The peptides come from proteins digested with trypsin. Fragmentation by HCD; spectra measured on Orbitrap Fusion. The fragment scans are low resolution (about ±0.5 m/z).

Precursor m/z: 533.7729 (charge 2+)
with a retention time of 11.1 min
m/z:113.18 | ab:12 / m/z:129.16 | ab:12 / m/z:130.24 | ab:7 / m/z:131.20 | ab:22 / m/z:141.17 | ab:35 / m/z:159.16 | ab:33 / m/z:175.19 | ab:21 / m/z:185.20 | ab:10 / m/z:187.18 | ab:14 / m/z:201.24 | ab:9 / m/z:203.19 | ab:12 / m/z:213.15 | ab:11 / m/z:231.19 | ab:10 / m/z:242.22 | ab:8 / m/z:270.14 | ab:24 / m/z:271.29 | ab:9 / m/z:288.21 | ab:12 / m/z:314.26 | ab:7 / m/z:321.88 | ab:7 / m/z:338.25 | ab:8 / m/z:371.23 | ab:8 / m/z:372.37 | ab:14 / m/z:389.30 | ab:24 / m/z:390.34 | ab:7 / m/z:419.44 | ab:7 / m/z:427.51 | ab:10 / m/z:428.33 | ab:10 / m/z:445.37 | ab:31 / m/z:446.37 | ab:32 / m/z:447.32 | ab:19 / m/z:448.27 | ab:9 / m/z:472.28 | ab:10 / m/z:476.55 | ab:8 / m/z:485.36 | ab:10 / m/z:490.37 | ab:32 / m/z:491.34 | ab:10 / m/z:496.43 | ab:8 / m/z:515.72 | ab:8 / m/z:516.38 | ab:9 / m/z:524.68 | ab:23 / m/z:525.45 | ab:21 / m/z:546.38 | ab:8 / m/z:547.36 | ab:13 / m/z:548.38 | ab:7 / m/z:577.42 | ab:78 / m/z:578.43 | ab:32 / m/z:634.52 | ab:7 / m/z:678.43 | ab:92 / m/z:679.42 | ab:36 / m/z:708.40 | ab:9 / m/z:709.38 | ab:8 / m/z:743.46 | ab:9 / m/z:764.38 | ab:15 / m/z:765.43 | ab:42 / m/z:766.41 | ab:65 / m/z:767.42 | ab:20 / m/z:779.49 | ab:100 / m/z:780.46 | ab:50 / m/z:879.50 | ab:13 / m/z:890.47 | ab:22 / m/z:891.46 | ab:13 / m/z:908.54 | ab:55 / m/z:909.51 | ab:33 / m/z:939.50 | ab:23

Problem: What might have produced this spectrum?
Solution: GTETTSTTLR (0.99)

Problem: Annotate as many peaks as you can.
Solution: 131.20 a2 | 141.17 b2-H2O | 159.16 b2 | 175.19 y1 | 270.14 b3-H2O | 288.21 b3 or y2 | 371.23 b4-H2O | 389.30 y3 or b4 | 472.28 b5-H2O | 490.37 y4 | 491.34 y4 M+1 | 496.43 y9-H2O++ | 577.42 y5 | 578.43 y5 M+1 | 678.43 y6 | 679.42 y6 M+1 | 779.49 y7 | 780.46 y7 M+1 | 908.54 y8 | 909.51 y8 M+1

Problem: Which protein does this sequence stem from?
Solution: Cytochrome P450 2B6 (CYP2B6, P20813), residues 299 to 308; it is shared, with other genes numbering 6.

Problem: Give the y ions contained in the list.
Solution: y1, y4, y5, y6, y7 and y8.

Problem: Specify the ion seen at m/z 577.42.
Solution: At m/z 577.42 the ion is y5, which denotes the last 5 residues (STTLR), charge 1+.

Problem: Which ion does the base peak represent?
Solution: m/z 779.49 is identified as y7, representing the last 7 residues (TTSTTLR), charge 1+.